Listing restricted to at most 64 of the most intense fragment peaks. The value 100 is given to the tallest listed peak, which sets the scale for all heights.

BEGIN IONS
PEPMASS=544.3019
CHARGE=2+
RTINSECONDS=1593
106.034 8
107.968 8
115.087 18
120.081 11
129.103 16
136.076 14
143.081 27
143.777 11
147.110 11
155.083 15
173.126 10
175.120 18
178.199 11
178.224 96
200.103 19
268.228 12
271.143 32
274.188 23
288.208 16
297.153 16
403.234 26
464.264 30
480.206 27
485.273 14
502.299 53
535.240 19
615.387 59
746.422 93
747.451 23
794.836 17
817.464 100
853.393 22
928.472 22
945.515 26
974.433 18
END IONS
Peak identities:
  175.120 y1 +R
  274.188 y2 +V
  403.234 y3 +E
  502.299 y4 +V
  615.387 y5 +I
  746.422 y6 +M
  817.464 y7 +A
  945.515 y8 +Q
  143.081 b2 +AA
  271.143 b3 +Q
  485.273 y4-NH3
  464.264 y8-H2O++
  115.087 a2
  200.103 int(AQ)
Peptide: AAQAMIVEVR - very high
Modified residues: none
Explained intensity: 57%
Observed mass: 1086.589 Da
Order not fixed by the main ion series: none

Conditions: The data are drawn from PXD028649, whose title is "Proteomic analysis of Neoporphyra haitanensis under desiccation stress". The analysed material came from Pyropia haitanensis. Experimental condition: material: thalli; treatment: hydrated (control). The digestion used trypsin. Tandem mass spectra were obtained on Orbitrap Fusion Lumos by means of HCD fragmentation.